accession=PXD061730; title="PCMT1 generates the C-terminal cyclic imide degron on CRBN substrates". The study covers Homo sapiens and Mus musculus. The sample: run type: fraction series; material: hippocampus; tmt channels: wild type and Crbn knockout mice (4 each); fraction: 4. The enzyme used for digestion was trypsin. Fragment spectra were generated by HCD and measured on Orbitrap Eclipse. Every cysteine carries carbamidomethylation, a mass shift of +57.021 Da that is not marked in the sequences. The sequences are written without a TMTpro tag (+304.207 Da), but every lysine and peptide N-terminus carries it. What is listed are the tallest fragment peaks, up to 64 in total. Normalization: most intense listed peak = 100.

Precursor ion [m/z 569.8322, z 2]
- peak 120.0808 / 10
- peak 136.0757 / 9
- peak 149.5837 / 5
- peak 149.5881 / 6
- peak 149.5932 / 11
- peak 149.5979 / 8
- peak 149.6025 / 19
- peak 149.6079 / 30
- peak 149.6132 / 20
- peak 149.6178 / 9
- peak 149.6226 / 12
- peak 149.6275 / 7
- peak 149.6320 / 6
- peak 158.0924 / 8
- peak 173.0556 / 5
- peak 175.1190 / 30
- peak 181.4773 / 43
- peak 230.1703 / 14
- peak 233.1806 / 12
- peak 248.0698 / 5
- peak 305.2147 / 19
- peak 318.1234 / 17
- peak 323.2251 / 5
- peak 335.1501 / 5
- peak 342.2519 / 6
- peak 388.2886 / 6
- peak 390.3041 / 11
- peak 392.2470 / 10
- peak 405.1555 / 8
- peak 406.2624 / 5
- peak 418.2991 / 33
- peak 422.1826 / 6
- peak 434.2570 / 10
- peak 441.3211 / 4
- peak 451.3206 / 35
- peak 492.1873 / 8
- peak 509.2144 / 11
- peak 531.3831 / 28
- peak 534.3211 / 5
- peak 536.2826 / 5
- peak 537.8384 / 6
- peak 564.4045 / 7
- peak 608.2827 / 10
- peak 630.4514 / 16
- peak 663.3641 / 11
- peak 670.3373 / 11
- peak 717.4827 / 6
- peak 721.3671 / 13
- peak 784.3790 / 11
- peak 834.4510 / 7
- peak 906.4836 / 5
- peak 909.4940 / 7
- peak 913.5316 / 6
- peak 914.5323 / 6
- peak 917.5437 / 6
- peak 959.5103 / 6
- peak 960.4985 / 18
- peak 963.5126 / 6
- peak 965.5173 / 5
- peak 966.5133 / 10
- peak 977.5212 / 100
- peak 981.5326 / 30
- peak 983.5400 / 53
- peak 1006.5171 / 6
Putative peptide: LLVSSCR 99%
Formula: C42[13C]7H88N12[15N]2O14S
Error: -0.2 ppm
Matched intensity: 27%
Taxon: Mus musculus
Neutral mass: 1137.650 Da
Assignments: 158.09 y1-17, 175.12 y1, 305.21 whole tag, 318.12 y2-17, 335.15 y2, 390.30 a1, 405.16 y3-17, 418.30 b1, 422.18 y3, 492.19 y4-17, 509.21 y4, 531.38 b2, 608.28 y5, 630.45 b3, 717.48 b4, 721.37 y6